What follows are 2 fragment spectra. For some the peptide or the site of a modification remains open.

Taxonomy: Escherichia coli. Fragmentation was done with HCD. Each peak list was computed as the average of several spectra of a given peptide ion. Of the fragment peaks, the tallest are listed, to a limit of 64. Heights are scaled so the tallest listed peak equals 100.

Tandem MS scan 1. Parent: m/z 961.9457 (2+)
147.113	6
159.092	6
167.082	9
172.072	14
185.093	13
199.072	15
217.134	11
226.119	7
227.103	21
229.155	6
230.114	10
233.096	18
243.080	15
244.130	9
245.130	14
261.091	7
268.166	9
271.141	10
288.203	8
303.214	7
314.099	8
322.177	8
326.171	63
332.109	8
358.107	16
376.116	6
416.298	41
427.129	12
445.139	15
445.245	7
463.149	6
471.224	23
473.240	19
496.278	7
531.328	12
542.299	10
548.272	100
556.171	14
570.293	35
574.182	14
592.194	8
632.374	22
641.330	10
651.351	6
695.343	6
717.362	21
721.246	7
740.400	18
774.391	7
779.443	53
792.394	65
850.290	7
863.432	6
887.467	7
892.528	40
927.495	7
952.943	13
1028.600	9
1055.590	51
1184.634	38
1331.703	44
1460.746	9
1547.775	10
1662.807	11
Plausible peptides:
1. EMDSEFEYLFTDLRK	likely, 70%
2. EMDSEFEYIFTDLRK	long shot, 30%
Labelled peaks (top candidate): 147.11: y1, 233.10: a2, 243.08: b2-H2O, 261.09: b2, 303.21: y2, 314.10: int. DSE-H2O, 332.11: int. DSE, 358.11: b3-H2O, 376.12: b3, 416.30: y3, 445.14: b4-H2O, 463.15: b4, 531.33: y4, 574.18: b5-H2O, 592.19: b5, 632.37: y5, 721.25: b6-H2O, 774.39: y12(2+), 779.44: y6, 850.29: b7-H2O, 892.53: y7, 952.94: prec-H2O(2+), 1055.59: y8, 1184.63: y9, 1331.70: y10, 1460.75: y11, 1547.78: y12, 1662.81: y13

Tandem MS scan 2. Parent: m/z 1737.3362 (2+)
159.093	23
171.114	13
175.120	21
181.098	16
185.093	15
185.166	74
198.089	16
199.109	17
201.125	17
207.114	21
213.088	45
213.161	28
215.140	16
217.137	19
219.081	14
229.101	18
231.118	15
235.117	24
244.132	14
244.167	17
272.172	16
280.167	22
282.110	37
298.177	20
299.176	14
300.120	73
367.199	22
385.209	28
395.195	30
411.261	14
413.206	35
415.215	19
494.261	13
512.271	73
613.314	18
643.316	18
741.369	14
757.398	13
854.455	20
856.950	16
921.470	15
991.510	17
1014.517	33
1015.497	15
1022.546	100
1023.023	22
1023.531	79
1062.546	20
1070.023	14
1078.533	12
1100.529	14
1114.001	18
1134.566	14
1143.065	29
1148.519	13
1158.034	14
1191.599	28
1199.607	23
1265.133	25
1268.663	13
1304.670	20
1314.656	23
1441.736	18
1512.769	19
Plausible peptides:
1. QSM[Oxidation]APDSIVMIEQWESIAHLEAHLQTPHMK	toss-up, 60%
2. QSMAPDSIVM[Oxidation]IEQWESIAHLEAHLQTPHMK	long shot, 35%
From protein: Probable quinol monooxygenase YgiN (ygiN, P0ADU2)
Labelled peaks (top candidate): 159.09: imm(W), 198.09: b2-H2O, 282.11: int. PDS-H2O, 300.12: int. PDS, 413.21: int. PDSI, 415.22: y3, 494.26: y4-H2O, 512.27: y4, 613.31: y5, 643.32: int. PDSIVM, 741.37: y6, 854.46: y7, 856.95: y15(2+), 921.47: y16(2+), 991.51: y8, 1014.52: y17(2+), 1062.55: y9, 1070.02: y18-NH3(2+), 1078.53: y18(2+), 1134.57: y19-NH3(2+), 1143.07: y19(2+), 1191.60: y10, 1199.61: y20(2+), 1265.13: y21(2+), 1304.67: y11, 1314.66: y22(2+), 1441.74: y12, 1512.77: y13